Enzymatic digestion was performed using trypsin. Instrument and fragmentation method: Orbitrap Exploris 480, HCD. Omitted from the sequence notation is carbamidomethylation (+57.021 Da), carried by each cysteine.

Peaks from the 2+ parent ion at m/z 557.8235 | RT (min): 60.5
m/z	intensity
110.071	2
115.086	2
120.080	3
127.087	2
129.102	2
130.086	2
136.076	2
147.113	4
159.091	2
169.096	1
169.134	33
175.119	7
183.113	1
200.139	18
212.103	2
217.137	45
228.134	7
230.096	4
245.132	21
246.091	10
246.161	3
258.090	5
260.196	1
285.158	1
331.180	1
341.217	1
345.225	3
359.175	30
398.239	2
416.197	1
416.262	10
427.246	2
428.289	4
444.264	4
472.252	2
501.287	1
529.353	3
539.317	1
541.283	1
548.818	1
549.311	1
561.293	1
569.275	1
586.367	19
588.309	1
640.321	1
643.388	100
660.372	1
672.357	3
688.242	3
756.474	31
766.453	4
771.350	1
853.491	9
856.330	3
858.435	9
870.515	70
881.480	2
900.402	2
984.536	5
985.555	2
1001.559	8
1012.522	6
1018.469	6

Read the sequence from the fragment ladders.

For the precursor at m/z 557.8235 in charge state 2+, the neutral mass is 1113.632 Da.

y-ion ladder, read starting at the C-terminus, from H2O plus a proton (19.018):
y1 175.119: +156.101 = R
y3 345.225: +170.106 = a gap consistent with A + V, or G + L/I
y4 416.262: +71.037 = A
y6 586.367: +170.105 = a gap consistent with A + V, or G + L/I
y7 643.388: +57.021 = G
y8 756.474: +113.086 = L/I
y9 870.515: +114.041 = N
y10 1001.559: +131.044 = M
Subtract the last y ion from the whole peptide (MH+): 113.08 = L/I

Reading the b ions from the N-terminus, with a proton (1.007) as the start:
b2 245.132: +244.125 = a gap consistent with F + P, or L/I + M
b3 359.175: +114.043 = N

From these steps alone: LMNLG[170.105]A[170.106]R. Any L could be I.

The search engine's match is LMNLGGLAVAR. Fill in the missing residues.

170.105 Da is GL, whose residues add up to 170.106.
170.106 Da is VA, whose residues add up to 170.106.
The whole peptide comes to 1113.633 Da, against 1113.632 measured.

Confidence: 99%
Explained peaks: y1 = 175.12, y3 = 345.23, y4 = 416.26, y6 = 586.37, y7 = 643.39, y8 = 756.47, y9 = 870.52, y10 = 1001.56, y10^2+ = 501.29, b2 = 245.13, b3 = 359.18, y9-NH3 = 853.49, y9-NH3^2+ = 427.25, y10-NH3 = 984.54, b6-NH3 = 569.28, a2 = 217.14, a3 = 331.18, precursor-H2O^2+ = 548.82, precursor-NH3^2+ = 549.31, int NL-CO = 200.14, int NL = 228.13, int MN = 246.09, int NLG = 285.16, int LGGL = 341.22, int MNLG = 416.20